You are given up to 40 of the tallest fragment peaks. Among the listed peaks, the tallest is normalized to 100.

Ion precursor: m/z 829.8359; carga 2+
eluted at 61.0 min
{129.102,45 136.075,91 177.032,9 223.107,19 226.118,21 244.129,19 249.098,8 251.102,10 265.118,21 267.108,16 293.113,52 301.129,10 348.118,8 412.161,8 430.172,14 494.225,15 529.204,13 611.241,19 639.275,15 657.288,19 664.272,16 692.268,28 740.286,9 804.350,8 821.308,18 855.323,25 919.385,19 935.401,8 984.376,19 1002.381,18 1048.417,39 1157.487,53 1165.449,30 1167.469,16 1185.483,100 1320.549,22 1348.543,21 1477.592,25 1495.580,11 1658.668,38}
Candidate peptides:
1. YSDKYFDEHYEY (firm, 99%)
Mods: none
Monoisotopic mass: 1657.6573 Da
Precursor error: -0.0 ppm
Share of listed intensity explained: 85%
Bond coverage: 10 of 11
Source protein: Cyclin-dependent kinases regulatory subunit 2 (CKS2, P33552)
Explained peaks:
{129.102,45[n/a] 136.075,91[imm Y] 177.032,9[n/a] 223.107,19[a2] 226.118,21[n/a] 244.129,19[internal-DK] 249.098,8[internal-EH-H2O] 251.102,10[b2] 265.118,21[n/a] 267.108,16[internal-EH] 293.113,52[y2-H2O] 301.129,10[internal-HY] 348.118,8[b3-H2O] 412.161,8[internal-EHY-H2O] 430.172,14[internal-EHY] 494.225,15[b4] 529.204,13[internal-FDEH] 611.241,19[y4] 639.275,15[b5-H2O] 657.288,19[b5] 664.272,16[n/a] 692.268,28[n/a] 740.286,9[y5] 804.350,8[b6] 821.308,18[p-NH3^2] 855.323,25[y6] 919.385,19[b7] 935.401,8[n/a] 984.376,19[y7-H2O] 1002.381,18[y7] 1048.417,39[b8] 1157.487,53[a9] 1165.449,30[y8] 1167.469,16[b9-H2O] 1185.483,100[b9] 1320.549,22[a10] 1348.543,21[b10] 1477.592,25[b11] 1495.580,11[y11] 1658.668,38[p]}

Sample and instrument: Organism of origin: Homo sapiens. Sample conditions: extract: MHC class I immunoprecipitated peptides. No protease was added before measurement. Spectrometer: orbitrap.